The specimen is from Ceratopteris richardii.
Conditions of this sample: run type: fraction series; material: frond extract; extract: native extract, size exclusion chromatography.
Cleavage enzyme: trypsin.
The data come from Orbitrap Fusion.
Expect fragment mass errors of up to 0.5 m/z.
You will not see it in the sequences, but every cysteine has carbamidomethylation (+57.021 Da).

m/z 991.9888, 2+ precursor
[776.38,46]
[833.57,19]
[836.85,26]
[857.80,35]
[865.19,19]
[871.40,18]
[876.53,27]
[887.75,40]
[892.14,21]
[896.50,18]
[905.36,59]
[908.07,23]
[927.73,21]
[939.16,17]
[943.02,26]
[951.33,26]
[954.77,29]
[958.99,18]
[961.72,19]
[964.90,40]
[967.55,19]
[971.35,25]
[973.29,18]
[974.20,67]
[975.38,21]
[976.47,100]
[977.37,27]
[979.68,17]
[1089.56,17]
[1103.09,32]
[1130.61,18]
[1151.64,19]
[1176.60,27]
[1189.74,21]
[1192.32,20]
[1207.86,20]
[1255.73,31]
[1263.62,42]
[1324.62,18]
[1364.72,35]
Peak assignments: y8 776.38; y9 +E 905.36; y10 +A 976.47; y11 +I 1089.56; y12 +S 1176.60; y13 +S 1263.62; y14 +T 1364.72; y18^2 892.14; b9-H2O 876.53; b12-H2O 1189.74; y10+i 977.37
Likeliest peptide: VTLASFTSSIAEGSDGGVER, fairly confident
Modifications: none; Chemical formula: C83H135N23O33; Calculated monoisotopic mass: 1981.9593 Da; Precursor error: +1.9 ppm; Share of listed intensity explained: 37%; Cleavages seen: 8 of 19; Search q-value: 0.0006; Order not shown by the fragments: V1-T2, L3-F6, G13-R20